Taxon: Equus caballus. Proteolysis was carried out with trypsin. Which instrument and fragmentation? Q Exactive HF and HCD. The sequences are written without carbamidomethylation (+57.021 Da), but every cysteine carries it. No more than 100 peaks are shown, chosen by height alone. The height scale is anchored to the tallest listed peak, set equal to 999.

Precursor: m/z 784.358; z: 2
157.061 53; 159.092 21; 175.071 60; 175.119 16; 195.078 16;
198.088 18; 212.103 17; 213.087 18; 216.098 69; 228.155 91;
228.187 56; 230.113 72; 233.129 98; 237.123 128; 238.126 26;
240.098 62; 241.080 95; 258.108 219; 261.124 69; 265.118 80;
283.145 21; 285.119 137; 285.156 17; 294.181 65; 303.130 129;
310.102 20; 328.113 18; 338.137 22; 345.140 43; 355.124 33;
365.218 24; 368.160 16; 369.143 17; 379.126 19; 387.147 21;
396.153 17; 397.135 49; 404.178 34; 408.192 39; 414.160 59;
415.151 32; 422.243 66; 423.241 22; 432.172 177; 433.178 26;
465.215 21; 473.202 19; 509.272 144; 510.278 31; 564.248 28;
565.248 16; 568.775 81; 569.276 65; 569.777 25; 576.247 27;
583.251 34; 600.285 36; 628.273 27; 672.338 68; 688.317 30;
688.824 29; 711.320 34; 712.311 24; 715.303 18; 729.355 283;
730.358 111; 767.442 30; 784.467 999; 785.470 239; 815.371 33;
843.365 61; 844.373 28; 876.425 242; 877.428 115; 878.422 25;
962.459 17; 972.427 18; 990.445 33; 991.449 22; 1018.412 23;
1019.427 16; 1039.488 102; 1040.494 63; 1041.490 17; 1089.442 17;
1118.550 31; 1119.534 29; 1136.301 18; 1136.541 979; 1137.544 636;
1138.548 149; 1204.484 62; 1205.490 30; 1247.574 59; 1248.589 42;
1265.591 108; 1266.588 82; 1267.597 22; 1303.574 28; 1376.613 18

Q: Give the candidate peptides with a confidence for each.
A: SSQEPYFGYSGAFK
Estimated probability: 99%
Also possible: none

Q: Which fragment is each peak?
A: 1136.54: y(10) | 1137.54: y(10) isotope | 729.36: y(7) | 876.43: y(8) | 258.11: int. QE | 432.17: b(4) | 1138.55: y(10) 2nd isotope | 509.27: y(5) | 285.12: b(3)-H2O | 303.13: b(3) | 877.43: y(8) isotope | 730.36: y(7) isotope | 1265.59: y(11) | 1039.49: y(9) | 233.13: int. PY-CO | 1266.59: y(11) isotope | 568.78: y(10)++ | 230.11: int. QE-CO | 261.12: int. PY | 216.10: int. SQ | 672.34: y(6) | 422.24: y(4) | 569.28: y(10)++ isotope | 294.18: y(2) | 1040.49: y(9) isotope | 240.10: int. QE-H2O | 175.07: b(2) | 414.16: b(4)-H2O | 1247.57: y(11)-H2O | 157.06: b(2)-H2O | 345.14: int. SQE | 408.19: int. PYF | 404.18: a(4) | 510.28: y(5) isotope | 688.32: y(12)-H2O++ | 688.82: y(12)-H2O++ isotope | 628.27: int. PYFGY | 433.18: b(4) isotope | 569.78: y(10)++ 2nd isotope | 365.22: y(3) | 1267.60: y(11) 2nd isotope | 465.22: int. PYFG | 198.09: int. SQ-H2O | 1376.61: y(12)-NH3 | 1041.49: y(9) 2nd isotope | 368.16: int. YFG